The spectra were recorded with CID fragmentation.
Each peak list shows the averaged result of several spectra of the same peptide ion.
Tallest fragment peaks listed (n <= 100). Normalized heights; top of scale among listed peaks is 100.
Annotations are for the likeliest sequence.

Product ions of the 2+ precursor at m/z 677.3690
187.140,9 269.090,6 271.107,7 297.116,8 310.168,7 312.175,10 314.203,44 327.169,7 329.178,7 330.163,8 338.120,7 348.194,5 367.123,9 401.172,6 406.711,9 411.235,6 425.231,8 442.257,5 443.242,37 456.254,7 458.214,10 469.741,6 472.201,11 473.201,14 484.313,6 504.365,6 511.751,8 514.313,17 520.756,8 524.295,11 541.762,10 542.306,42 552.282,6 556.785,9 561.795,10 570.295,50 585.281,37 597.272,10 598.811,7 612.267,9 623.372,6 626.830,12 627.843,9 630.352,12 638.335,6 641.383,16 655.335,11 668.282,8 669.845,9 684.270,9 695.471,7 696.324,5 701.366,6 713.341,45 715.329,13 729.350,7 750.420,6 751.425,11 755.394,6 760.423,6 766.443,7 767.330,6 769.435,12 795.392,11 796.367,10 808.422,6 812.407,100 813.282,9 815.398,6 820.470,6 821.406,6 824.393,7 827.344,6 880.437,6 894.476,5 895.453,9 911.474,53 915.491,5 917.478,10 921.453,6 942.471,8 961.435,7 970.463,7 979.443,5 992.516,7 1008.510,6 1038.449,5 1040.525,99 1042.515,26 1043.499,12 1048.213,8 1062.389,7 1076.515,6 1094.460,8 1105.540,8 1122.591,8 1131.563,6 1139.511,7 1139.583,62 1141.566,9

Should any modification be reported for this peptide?
Yes, it has carbamidomethylation on C9.

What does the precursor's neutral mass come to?
1352.723 Da, which is the difference m/z − 1.00728 multiplied by 2.

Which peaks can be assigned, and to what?
312.175 -> y2, 472.201 -> y3, 585.281 -> y4, 713.341 -> y5, 812.407 -> y6, 406.711 -> y6²⁺, 911.474 -> y7, 1040.525 -> y8, 520.756 -> y8²⁺, 1139.583 -> y9, 570.295 -> y9²⁺, 626.830 -> y10²⁺, 314.203 -> b3, 443.242 -> b4, 542.306 -> b5, 641.383 -> b6, 769.435 -> b7, 696.324 -> y5-NH3, 795.392 -> y6-NH3, 511.751 -> y8-H2O²⁺, 561.795 -> y9-NH3²⁺, 425.231 -> b4-H2O, 524.295 -> b5-H2O, 623.372 -> b6-H2O, 751.425 -> b7-H2O, 187.140 -> a2, 514.313 -> a5

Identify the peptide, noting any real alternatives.
TIVEVVQLC[+57.0215]HR
Conf.: very strong, 99%

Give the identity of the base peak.
m/z: 812.407 | Ion: y6 | Description: the last 6 residues (VQLCHR), charge 1+

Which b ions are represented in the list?
b3, b4, b5, b6 and b7.

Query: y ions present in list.
y2, y3, y4, y5, y6, y7, y8, y9 and y10.